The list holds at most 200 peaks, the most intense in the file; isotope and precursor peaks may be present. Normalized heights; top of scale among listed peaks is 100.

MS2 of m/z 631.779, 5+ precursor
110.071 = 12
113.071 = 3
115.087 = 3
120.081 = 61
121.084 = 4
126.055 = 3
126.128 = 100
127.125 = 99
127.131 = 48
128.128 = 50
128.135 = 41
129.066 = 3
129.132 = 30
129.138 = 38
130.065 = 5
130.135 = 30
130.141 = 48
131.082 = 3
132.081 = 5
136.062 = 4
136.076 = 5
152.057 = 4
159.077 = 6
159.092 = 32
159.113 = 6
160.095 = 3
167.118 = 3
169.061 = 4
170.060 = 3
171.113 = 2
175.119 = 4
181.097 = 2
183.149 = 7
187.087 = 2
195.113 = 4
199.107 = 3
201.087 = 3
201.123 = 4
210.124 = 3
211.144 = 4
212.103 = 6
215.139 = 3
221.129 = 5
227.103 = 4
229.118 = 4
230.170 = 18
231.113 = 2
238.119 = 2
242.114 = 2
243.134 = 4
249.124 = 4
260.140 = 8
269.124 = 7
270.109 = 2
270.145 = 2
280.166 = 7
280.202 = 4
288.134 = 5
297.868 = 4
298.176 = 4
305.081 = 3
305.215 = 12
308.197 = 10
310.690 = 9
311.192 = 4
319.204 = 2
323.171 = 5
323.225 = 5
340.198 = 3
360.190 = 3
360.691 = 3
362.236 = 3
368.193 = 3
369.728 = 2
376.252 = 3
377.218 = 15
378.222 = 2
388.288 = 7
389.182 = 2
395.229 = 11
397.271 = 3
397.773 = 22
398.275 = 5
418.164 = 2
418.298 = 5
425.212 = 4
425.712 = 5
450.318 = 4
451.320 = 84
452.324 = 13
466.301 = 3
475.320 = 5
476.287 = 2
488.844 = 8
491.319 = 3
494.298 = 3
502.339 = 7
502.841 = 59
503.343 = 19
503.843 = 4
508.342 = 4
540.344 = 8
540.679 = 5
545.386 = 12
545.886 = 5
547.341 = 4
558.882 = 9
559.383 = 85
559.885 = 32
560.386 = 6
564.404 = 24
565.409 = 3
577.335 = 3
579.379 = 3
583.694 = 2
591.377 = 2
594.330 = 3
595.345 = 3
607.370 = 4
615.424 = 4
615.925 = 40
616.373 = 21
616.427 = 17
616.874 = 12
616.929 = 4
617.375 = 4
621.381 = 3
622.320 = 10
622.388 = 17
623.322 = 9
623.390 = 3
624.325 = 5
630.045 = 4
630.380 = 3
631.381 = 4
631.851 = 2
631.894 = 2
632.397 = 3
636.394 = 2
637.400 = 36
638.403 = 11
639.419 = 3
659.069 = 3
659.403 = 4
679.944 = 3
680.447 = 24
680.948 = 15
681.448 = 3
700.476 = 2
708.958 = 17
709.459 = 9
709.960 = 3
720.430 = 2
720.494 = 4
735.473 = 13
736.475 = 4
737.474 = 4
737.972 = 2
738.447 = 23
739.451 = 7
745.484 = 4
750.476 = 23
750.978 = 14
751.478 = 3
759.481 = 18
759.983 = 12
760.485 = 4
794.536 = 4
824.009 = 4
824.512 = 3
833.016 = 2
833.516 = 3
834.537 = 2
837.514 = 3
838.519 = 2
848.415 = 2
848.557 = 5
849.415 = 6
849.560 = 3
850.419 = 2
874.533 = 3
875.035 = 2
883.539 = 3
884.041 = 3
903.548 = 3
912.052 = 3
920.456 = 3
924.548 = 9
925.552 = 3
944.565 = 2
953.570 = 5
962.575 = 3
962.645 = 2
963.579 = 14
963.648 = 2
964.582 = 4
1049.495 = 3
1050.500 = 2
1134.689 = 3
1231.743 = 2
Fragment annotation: y1 451.320, y2 637.400, y2^2+ 319.204, y3 738.447, y3^2+ 369.728, y4 837.514, y5 924.548, y7 1134.689, y8 1231.743, y8^2+ 616.373, b1 362.236, b2 794.536, b2^2+ 397.773, b4^2+ 502.841, b5^2+ 559.383, b6^2+ 615.925, b7^2+ 680.447, b8^2+ 708.958, b9^2+ 759.481, b10^2+ 833.016, b11^2+ 883.539, b12^2+ 912.052, b13^2+ 962.575, y2-NH3^2+ 310.690, y3-H2O 720.430, y8-H2O^2+ 607.370, b9-H2O^2+ 750.476, b10-H2O^2+ 824.009, b11-H2O^2+ 874.533, b13-H2O^2+ 953.570, internal GT-CO 131.082, internal GT 159.077, internal PP-CO 167.118, internal TP-CO 171.113, internal TP-H2O 181.097, internal PL-CO 183.149, internal PP 195.113, internal TP 199.107, internal IS 201.123, internal PL 211.144, internal LE-CO 215.139, internal TF-CO 221.129, internal TF-H2O 231.113, internal LE 243.134, internal TF 249.124, internal TW-CO 260.140, internal PIS-H2O 280.166, internal TW 288.134, internal PIS 298.176, internal PPI 308.197, internal PPIS 395.229, internal PPISV 494.298, internal PPISVT 595.345, immonium F 120.081, immonium W 159.092, cleaved tag 305.215, reporter 126.128, reporter 127.125, reporter 127.131, reporter 128.128, reporter 128.135, reporter 129.132, reporter 129.138, reporter 130.135, reporter 130.141, immonium F 13C 121.084, immonium W 13C 160.095, y2-NH3^2+ 13C 311.192, b2^2+ 13C 398.275, y1 13C 452.324, b4^2+ 13C 503.343, b4^2+ 13C2 503.843, b5^2+ 13C 559.885, b5^2+ 13C2 560.386, b6^2+ 13C 616.427, y8^2+ 13C 616.874, b6^2+ 13C2 616.929, y8^2+ 13C2 617.375, y2 13C 638.403, b7^2+ 13C 680.948, b7^2+ 13C2 681.448, b8^2+ 13C 709.459, b8^2+ 13C2 709.960, y3 13C 739.451, b9-H2O^2+ 13C 750.978, b9-H2O^2+ 13C2 751.478, b9^2+ 13C 759.983, b9^2+ 13C2 760.485, b10-H2O^2+ 13C 824.512, b10^2+ 13C 833.516, y4 13C 838.519, b11-H2O^2+ 13C 875.035, b11^2+ 13C 884.041, y5 13C 925.552
Suggested sequence: [TMTpro]-GK[TMTpro]PLILEGTFTGTPPISVTWK[TMTpro] (confidence 0.99)
Modified residues: a TMTpro tag on the N-terminus, a TMTpro tag on K2 and a TMTpro tag on K21
Calculated monoisotopic mass: 3153.8623 Da
Matched intensity: 74%
Cleavages seen: 18 of 20
Taxon: Homo sapiens
Probably co-isolated: [TMTpro]-GLFIIDPNGVIK[TMTpro], charge 3, m/z 632.06; its peaks: b2 475.320, y2 564.404, b3 622.388, y4 720.494, b4 735.473, y5 834.537, b5 848.557, b6 963.579

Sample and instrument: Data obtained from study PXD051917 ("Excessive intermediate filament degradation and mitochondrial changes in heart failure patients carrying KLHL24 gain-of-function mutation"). Organism of origin: Homo sapiens. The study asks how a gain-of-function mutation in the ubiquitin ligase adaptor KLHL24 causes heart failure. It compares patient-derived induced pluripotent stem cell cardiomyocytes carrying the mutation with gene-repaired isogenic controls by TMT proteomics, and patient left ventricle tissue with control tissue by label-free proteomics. The peptides result from digestion with trypsin. Instrument: Orbitrap Exploris 480, HCD.